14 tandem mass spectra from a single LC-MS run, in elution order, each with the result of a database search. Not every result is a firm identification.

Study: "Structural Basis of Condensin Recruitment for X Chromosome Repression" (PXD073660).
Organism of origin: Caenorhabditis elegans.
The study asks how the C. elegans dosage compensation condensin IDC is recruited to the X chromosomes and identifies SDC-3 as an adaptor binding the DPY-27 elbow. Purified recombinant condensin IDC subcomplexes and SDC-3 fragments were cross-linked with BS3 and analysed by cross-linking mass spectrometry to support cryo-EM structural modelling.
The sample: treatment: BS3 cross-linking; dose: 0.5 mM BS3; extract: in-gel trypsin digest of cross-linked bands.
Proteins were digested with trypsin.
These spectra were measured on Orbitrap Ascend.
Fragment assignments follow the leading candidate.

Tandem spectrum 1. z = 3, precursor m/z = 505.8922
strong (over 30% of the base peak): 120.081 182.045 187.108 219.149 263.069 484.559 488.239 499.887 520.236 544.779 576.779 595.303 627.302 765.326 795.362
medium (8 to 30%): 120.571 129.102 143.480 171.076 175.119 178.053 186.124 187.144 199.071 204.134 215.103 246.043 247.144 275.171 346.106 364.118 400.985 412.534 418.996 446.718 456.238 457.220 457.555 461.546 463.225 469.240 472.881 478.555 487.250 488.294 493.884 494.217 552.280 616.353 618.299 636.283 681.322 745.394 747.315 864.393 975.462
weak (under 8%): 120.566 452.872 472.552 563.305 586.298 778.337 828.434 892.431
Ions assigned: y(1) +R (175.119), y(4) +GQK (488.294), y(5) +Q (616.353), y(6) +E (745.394), y(8)^2 +MM[Dioxidation] (520.236), y(9)^2 +I (576.779), y(10)^2 +T (627.302), b(2) +DM[Oxidation] (263.069), b(3) +T (364.118), y(10)-18^2 (618.299), b(2)-64 (199.071), b(3)-18 (346.106), p-64^3 (484.559), p-18^3 (499.887)
Peptide: DM[Oxidation]TIMM[Dioxidation]EQGQKR
Est. probability: 65%
Not ruled out: DM[Oxidation]TIM[Dioxidation]MEQGQKR [25%]

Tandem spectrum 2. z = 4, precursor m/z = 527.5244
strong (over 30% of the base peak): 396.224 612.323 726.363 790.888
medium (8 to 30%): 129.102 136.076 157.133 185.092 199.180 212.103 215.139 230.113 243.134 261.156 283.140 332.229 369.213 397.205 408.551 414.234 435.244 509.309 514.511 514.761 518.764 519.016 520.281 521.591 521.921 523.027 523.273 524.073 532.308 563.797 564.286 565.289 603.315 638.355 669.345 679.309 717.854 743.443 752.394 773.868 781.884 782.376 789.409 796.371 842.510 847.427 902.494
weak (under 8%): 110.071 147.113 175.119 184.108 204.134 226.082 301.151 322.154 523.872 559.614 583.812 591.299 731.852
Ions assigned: y(1) +K (147.113), y(2) +K[Carbamidomethyl] (332.229), y(4) +AE (532.308), y(6) +EQ (789.409), y(7) +L (902.494), y(8)^2 +H (520.281), y(9)^2 +S (563.797), y(10)^2 +P (612.323), y(10)^3 (408.551), y(11)^2 +N (669.345), y(12)^2 +N (726.363), y(13)^2 +E (790.888), y(14)^2 +I (847.427), y(14)^3 (565.289), b(2) +QT (230.113), b(3) +A (301.151), b(4) +I (414.234), y(1)-18 (129.102), y(10)-18^2 (603.315), y(12)-17^2 (717.854), y(13)-18^2 (781.884), y(13)-17^2 (782.376), b(2)-18 (212.103), b(3)-18 (283.140), b(4)-18 (396.224), b(4)-17 (397.205), b(5)-18 (509.309), b(6)-18 (638.355), b(7)-18 (752.394), p-18^4 (523.027), p-17^4 (523.273), internal PS (185.092), internal IE-28 (215.139), internal IE (243.134), internal PSH (322.154), immonium H (110.071)
Peptide: QTAIIENNPSHLEQAEK[Carbamidomethyl]K
Est. probability: 70%
Not ruled out: something else [30%]

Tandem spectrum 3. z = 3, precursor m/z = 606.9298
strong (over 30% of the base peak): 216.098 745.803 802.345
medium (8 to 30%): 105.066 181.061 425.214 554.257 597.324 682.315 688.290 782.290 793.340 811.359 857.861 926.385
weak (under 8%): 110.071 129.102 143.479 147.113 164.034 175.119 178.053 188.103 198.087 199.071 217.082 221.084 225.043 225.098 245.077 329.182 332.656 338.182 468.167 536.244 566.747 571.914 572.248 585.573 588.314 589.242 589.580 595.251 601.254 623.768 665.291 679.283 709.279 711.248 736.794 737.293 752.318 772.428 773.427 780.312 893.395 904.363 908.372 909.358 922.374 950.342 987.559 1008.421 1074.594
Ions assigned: y(1) +R (175.119), y(2) +Y (338.182), y(3) +S (425.214), y(4) +E (554.257), y(5) +Q (682.315), y(6) +E (811.359), y(7) +D (926.385), y(11)^2 (688.290), y(12)^2 +D (745.803), y(13)^2 +L (802.345), b(2) +SQ (216.098), b(3) +L (329.182), b(6) +DE[Cation:Na]N (709.279), b(7) +A (780.312), b(8) +I (893.395), b(9) +D (1008.421), y(4)-18 (536.244), y(5)-17 (665.291), y(5)-18^2 (332.656), y(6)-18 (793.340), y(7)-18 (908.372), y(7)-17 (909.358), y(11)-18^2 (679.283), y(12)-18^2 (736.794), y(12)-17^2 (737.293), y(14)-17^2 (857.861), b(2)-18 (198.087), b(2)-17 (199.071), a(2) (188.103), a(7) (752.318), p-17^3 (601.254), internal ES (217.082), internal DE (245.077)
Peptide: SQLDENAIDEQESYR and a sodium ion in place of a proton (+21.982 Da), position not fixed by the fragments
Est. probability: 90%

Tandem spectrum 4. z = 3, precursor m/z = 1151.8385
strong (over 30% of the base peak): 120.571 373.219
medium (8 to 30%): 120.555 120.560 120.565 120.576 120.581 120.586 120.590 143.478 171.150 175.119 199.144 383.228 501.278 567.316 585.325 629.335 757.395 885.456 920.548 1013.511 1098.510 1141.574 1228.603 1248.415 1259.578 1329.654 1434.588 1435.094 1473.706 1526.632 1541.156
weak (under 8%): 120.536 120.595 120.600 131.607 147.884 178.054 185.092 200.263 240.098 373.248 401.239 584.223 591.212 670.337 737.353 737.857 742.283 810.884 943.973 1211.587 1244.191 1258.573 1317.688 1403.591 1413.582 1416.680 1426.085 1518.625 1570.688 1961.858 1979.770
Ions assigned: y(1) +R (175.119), y(3) +PT (373.219), y(4) +Q (501.278), y(5) +Q (629.335), y(6) +Q (757.395), y(7) +Q (885.456), y(8) +Q (1013.511), y(9) +Q (1141.574), y(10) +S (1228.603), y(11) +T (1329.654), y(12) +S (1416.680), y(13) +G (1473.706), y(13)^2 (737.353), y(14)^2 +F (810.884), y(25)^2 (1434.588), y(27)^2 +PS (1526.632), b(2) +VV (199.144), b(4) +TT (401.239), b(6) +PS (585.325), b(12) (1211.587), b(15) +DED (1570.688), y(25)-17^2 (1426.085), b(4)-18 (383.228), b(6)-18 (567.316), a(2) (171.150), internal PS (185.092), y(13)^2+i (737.857), y(25)^2+i (1435.094)
Peptide: VVTTPSPPTSDEDEDM[Oxidation]DFGSTSQQQQQQPTR isolated at M+1
Est. probability: 95%
Theoretical neutral mass: 3451.4958 Da
Matched intensity: 59%

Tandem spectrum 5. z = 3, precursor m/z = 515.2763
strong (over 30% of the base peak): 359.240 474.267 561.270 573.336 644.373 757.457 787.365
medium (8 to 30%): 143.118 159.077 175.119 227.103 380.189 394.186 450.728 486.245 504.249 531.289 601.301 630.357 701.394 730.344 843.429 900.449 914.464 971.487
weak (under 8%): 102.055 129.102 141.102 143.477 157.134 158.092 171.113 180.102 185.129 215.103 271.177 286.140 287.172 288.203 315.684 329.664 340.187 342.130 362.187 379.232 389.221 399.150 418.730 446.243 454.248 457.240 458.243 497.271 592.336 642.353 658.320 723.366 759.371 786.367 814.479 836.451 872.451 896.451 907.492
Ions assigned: y(1) +R (175.119), y(2) +L (288.203), y(3) +A (359.240), y(4) +D (474.267), y(5) +V (573.336), y(5)^2 (287.172), y(6) +A (644.373), y(7) +L (757.457), y(7)^2 (379.232), b(3) +KLM[Oxidation] (389.221), b(4) +D[Carbamidomethyl] (561.270), b(5) +P (658.320), b(5)^2 (329.664), b(6) +E (787.365), b(6)^2 (394.186), b(7) +L (900.449), b(7)^2 (450.728), b(8) +A (971.487), b(8)^2 (486.245), y(1)-17 (158.092), y(2)-17 (271.177), y(4)-17 (457.240), b(4)-64 (497.271), b(6)-64 (723.366), b(7)-64 (836.451), b(8)-64 (907.492), a(6) (759.371), a(7) (872.451), internal AV-28 (143.118), internal LA-28 (157.134), internal AV (171.113), internal LA (185.129), internal VD (215.103), internal PE (227.103), internal AVD (286.140), internal PEL (340.187), internal D[Carbamidomethyl]PE (399.150), immonium E (102.055)
Peptide: KLM[Oxidation]D[Carbamidomethyl]PELAVDALR
Est. probability: 50%
Not ruled out: KLM[Oxidation]DPE[Carbamidomethyl]LAVDALR [10%]; K[Carbamidomethyl]LM[Oxidation]DPELAVDALR [5%]; something else [35%]

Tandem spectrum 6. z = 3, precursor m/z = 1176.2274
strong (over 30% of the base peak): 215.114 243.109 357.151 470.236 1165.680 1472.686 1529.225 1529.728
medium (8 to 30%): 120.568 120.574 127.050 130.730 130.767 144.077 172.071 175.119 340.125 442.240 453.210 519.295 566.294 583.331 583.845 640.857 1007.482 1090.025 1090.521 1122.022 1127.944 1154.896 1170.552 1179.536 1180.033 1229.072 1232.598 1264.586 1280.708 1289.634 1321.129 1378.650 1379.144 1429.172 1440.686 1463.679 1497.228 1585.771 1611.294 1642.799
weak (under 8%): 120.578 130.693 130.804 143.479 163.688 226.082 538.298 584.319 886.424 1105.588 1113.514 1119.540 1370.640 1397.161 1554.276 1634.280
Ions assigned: y(1) +R (175.119), y(10)^2 (519.295), y(11) +K (1165.680), y(12) +D (1280.708), y(12)^2 (640.857), y(18)^2 (1007.482), y(20)^2 +ND (1122.022), y(21)^2 +D (1179.536), y(22)^2 +V (1229.072), y(23)^2 +A (1264.586), y(24)^2 +I (1321.129), y(25)^2 +D (1378.650), y(26)^2 +T (1429.172), y(27)^2 +S (1472.686), y(28)^2 +I (1529.225), y(29)^2 +L (1585.771), y(30)^2 +N (1642.799), b(1) +[Carbamidomethyl]-N (172.071), b(2) +A (243.109), b(3) +N (357.151), b(4) +L (470.236), b(8) (886.424), y(20)-64^2 (1090.025), y(20)-17^2 (1113.514), y(26)-64^2 (1397.161), y(27)-64^2 (1440.686), y(27)-18^2 (1463.679), y(28)-64^2 (1497.228), y(30)-17^2 (1634.280), b(2)-17 (226.082), b(3)-17 (340.125), b(4)-17 (453.210), b(5)-17 (566.294), a(1) (144.077), a(2) (215.114), a(4) (442.240), p-64^3 (1154.896), p-17^3 (1170.552), y(20)-64^2+i (1090.521), y(21)^2+i (1180.033), y(25)^2+i (1379.144), y(28)^2+i (1529.728)
Peptide: [Carbamidomethyl]-NANLISTDIAVDNDVNM[Oxidation]EEDDKPGPSRPATVR
Est. probability: 85%
Not ruled out: something else [15%]
Theoretical neutral mass: 3525.6642 Da
Matched intensity: 82%

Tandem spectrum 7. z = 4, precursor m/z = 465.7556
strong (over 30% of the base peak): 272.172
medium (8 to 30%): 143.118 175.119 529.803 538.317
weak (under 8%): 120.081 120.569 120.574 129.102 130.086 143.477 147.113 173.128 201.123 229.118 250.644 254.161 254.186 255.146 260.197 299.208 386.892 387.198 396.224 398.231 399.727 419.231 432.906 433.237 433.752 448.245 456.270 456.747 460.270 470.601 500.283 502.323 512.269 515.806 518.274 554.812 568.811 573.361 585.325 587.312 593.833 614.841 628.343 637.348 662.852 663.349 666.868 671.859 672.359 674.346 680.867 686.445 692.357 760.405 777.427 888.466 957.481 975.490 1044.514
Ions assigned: y(1) +R (175.119), y(2) +P (272.172), y(3) +D (387.198), y(4) +I (500.283), y(4)^2 (250.644), y(5) +S (587.312), y(6) +S (674.346), b(2) +[Carbamidomethyl]-LK (299.208), b(6)^2 (399.727), b(7)^2 +I (456.270), b(8)^2 +F (529.803), b(9)^2 +Q (593.833), b(9)^3 (396.224), b(10)^2 +S (637.348), b(11)^2 +S (680.867), y(2)-18 (254.161), y(2)-17 (255.146), b(9)-17^2 (585.325), b(10)-18^2 (628.343), b(11)-18^2 (671.859), a(1) (143.118), internal SI-28 (173.128), internal SI (201.123), internal EV (229.118), immonium F (120.081), b(11)-18^2+i (672.359)
Peptide: [Carbamidomethyl]-LKEVDRIFQSSIDPR
Est. probability: 40%
Not ruled out: LK[Carbamidomethyl]EVDRIFQSSIDPR [30%]; something else [30%]

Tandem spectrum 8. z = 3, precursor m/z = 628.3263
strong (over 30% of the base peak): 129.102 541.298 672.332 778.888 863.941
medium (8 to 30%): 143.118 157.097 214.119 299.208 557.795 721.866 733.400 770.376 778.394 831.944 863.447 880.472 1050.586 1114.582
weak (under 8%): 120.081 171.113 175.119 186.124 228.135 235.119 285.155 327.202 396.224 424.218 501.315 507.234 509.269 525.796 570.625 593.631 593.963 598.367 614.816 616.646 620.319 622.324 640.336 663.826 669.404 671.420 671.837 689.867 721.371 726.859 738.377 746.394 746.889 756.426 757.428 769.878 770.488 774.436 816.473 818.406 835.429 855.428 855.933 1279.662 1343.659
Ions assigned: y(1) +R (175.119), y(4) +M[Oxidation]QG (507.234), y(5) +I (620.319), y(6) +L (733.400), y(7) +F (880.472), y(8)^2 +H (509.269), y(9) +P (1114.582), y(9)^2 (557.795), y(10)^2 +N (614.816), y(11) +N[Deamidated] (1343.659), y(11)^2 (672.332), y(12)^2 +V (721.866), y(13)^2 +N (778.888), y(14)^2 +L (835.429), y(15)^2 +G (863.941), b(2) +GV (157.097), b(3) +G (214.119), b(4) +L (327.202), y(6)-64 (669.404), y(7)-64 (816.473), y(7)-17 (863.447), y(9)-64 (1050.586), y(9)-64^2 (525.796), y(11)-64 (1279.662), y(11)-64^2 (640.336), y(12)-64^2 (689.867), y(13)-64^2 (746.889), y(13)-17^2 (770.376), y(15)-64^2 (831.944), y(15)-17^2 (855.428), b(5)-17 (424.218), a(2) (129.102), a(3) (186.124), a(4) (299.208), p-18^3 (622.324), internal GL-28 (143.118), internal GL (171.113), internal LN (228.135), internal PH (235.119), internal GLN (285.155), immonium F (120.081), y(15)-17^2+i (855.933)
Peptide: GVGLNVN[Deamidated]NPHFLIM[Oxidation]QGR
Est. probability: 85%
Not ruled out: GVGLN[Deamidated]VNNPHFLIM[Oxidation]QGR [10%]; GVGLNVNN[Deamidated]PHFLIM[Oxidation]QGR [5%]
Theoretical neutral mass: 1881.9520 Da
Matched intensity: 72%

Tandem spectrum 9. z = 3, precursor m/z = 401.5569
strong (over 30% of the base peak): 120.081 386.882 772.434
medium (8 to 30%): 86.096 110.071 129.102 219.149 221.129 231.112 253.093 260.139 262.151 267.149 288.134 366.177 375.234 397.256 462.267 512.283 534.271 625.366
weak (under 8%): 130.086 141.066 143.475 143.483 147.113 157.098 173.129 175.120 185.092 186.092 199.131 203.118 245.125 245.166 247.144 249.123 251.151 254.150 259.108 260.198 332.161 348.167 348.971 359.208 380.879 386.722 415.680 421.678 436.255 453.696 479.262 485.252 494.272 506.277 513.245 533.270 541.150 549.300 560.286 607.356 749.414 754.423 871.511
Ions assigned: y(1) +K (147.113), y(2) +L (260.198), y(3) +H (397.256), y(3)^2 (199.131), y(4) +D (512.283), y(5) +L (625.366), y(6) +F (772.434), y(6)^2 (386.722), y(7) +V (871.511), y(7)^2 (436.255), b(2) +TT[Dehydrated] (185.092), b(3) +F (332.161), y(1)-18 (129.102), y(1)-17 (130.086), y(4)-18 (494.272), y(5)-18 (607.356), y(6)-18 (754.423), b(5)-18 (560.286), a(2) (157.098), internal T[Dehydrated]F-28 (203.118), internal FV-28 (219.149), internal T[Dehydrated]F (231.112), internal FV (247.144), internal HL (251.151), internal DH (253.093), internal LDH (366.177), internal LDHL (479.262), internal FLDH (513.245), immonium L/I (86.096), immonium H (110.071), immonium F (120.081)
Peptide: TT[Dehydrated]FVFLDHLK
Est. probability: 45%
Not ruled out: T[Dehydrated]TFVFLDHLK [45%]

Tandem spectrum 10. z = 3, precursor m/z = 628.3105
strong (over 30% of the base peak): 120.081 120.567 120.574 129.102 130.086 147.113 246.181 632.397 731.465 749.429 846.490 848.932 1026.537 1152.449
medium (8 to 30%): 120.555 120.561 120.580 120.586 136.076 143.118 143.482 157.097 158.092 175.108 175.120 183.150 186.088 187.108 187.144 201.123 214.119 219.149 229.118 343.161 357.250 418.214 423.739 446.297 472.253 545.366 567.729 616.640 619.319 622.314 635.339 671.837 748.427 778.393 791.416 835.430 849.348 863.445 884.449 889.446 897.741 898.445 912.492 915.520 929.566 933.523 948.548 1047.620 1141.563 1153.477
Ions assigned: y(1) +K (147.113), y(2) +V (246.181), y(4) +SL (446.297), y(5) +V (545.366), y(6) +S (632.397), y(7) +V (731.465), y(8) +D (846.490), y(9) +S (933.523), b(7) (849.348), b(10) +TSD (1152.449), y(1)-18 (129.102), y(1)-17 (130.086), y(9)-18 (915.520), y(14)-18^2 (791.416), y(15)-18^2 (848.932), y(16)-18^2 (884.449), b(10)-18^2 (567.729), immonium F (120.081)
Peptide: N[Ammonia-loss]ADDRFFTSDVSVSLVK
Est. probability: 30%
Not ruled out: something else [70%]

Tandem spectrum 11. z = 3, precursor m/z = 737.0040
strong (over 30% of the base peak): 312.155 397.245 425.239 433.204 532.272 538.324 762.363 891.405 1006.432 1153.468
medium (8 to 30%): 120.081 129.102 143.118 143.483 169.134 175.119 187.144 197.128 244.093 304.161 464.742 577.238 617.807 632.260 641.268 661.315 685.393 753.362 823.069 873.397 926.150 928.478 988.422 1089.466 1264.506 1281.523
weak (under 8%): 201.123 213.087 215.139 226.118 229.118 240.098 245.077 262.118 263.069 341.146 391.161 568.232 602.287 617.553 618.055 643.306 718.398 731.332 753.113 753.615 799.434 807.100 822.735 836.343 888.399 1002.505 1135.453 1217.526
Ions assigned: y(1) +R (175.119), y(2) +E (304.161), y(3) +E (433.204), y(4) +V (532.272), y(5) +E (661.315), y(6) +T (762.363), y(7) +E (891.405), y(8) +D (1006.432), y(9) +M[Oxidation] (1153.468), y(9)^2 (577.238), y(10) +Q (1281.523), y(10)^2 (641.268), y(13)^2 +FNE (836.343), b(2) +[Delta:H(2)C(2)]-VA (197.128), b(3) +D (312.155), b(4) +I (425.239), b(5) +L (538.324), b(6) +F (685.393), b(7) +N (799.434), b(8) +E (928.478), y(5)-18 (643.306), y(7)-18 (873.397), y(8)-18 (988.422), y(9)-64 (1089.466), y(9)-18 (1135.453), y(9)-18^2 (568.232), y(10)-64 (1217.526), y(10)-17 (1264.506), y(10)-18^2 (632.260), a(2) (169.134), a(4) (397.245), p-17^3 (731.332), internal DI-28 (201.123), internal DI (229.118), internal NE (244.093), internal DE (245.077), internal FN (262.118), internal M[Oxidation]D (263.069), internal FNE (391.161), immonium F (120.081)
Peptide: [Delta:H(2)C(2)]-VADILFNEQM[Oxidation]DETEVEER
Est. probability: 85%
Not ruled out: something else [15%]
Theoretical neutral mass: 2207.9892 Da
Matched intensity: 84%

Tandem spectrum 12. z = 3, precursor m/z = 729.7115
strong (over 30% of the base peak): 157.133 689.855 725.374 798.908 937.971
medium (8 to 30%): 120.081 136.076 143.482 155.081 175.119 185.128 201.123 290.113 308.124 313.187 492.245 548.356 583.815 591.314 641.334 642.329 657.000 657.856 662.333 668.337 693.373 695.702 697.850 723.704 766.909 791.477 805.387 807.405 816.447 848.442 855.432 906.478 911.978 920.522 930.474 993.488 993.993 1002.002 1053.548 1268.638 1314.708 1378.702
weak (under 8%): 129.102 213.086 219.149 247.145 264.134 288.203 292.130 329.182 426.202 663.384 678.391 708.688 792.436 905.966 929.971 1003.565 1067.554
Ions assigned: none
Peptide: not identified

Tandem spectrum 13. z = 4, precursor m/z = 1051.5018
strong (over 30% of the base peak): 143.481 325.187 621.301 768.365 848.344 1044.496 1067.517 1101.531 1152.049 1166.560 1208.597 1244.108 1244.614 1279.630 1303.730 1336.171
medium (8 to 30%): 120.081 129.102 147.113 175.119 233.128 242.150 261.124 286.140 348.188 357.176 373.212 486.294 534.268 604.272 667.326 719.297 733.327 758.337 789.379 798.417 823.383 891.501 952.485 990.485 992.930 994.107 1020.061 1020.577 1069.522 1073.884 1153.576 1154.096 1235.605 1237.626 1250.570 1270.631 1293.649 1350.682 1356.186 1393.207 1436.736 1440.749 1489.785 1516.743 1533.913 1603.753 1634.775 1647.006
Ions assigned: y(1) +K (147.113), y(3) +NS (348.188), y(4) +W (534.268), y(5) +S (621.301), y(6) +F (768.365), y(8) +AL (952.485), y(9) +D (1067.517), y(14) (1603.753), y(19)^2 (1101.531), y(20)^2 +T (1152.049), y(21)^2 +L (1208.597), y(22)^2 +A (1244.108), y(23)^2 +A (1279.630), y(24)^2 +I (1336.171), b(2) +[Delta:H(2)C(2)]-SF (261.124), b(5) +NTQ (604.272), b(6) +D (719.297), b(7) +E (848.344), y(1)-18 (129.102), y(22)-17^2 (1235.605), y(23)-18^2 (1270.631), a(2) (233.128), internal IQ (242.150), internal VDA (286.140), internal PVQ (325.187), internal DIQ (357.176), immonium F (120.081), y(22)^2+i (1244.614)
Peptide: [Delta:H(2)C(2)]-SFNTQDEPVQC[Carbamidomethyl]SLIAALTDIQIEHGDQVDALFSWNSK
Est. probability: 60%
Not ruled out: something else [40%]

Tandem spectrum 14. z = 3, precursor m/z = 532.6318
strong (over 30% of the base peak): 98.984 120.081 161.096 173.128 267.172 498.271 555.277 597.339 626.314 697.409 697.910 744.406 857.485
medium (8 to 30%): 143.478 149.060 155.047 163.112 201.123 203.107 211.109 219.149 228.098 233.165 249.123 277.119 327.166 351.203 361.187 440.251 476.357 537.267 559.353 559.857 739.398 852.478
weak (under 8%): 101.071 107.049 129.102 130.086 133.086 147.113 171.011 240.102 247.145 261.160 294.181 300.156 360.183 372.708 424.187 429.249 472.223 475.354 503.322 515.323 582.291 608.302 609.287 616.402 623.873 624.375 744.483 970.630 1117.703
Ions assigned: y(1) +K (147.113), y(2) +F (294.181), y(3) +G (351.203), y(4) +F (498.271), y(5) +V (597.339), y(6) +F (744.406), y(6)^2 (372.708), y(7) +L (857.485), y(7)^2 (429.249), b(2) +[Delta:H(2)C(2)]-SN (228.098), b(3) +V (327.166), b(4) +I (440.251), b(5) +D (555.277), b(6) +A (626.314), b(7) +L (739.398), b(8) +L (852.478), y(1)-18 (129.102), y(1)-17 (130.086), b(5)-18 (537.267), b(6)-18 (608.302), b(6)-17 (609.287), internal FV-28 (219.149), internal LF-28 (233.165), internal FV (247.145), internal LF (261.160), internal IDA (300.156), immonium F (120.081)
Peptide: [Delta:H(2)C(2)]-SNVIDALLFVFGFK
Est. probability: 80%
Not ruled out: something else [20%]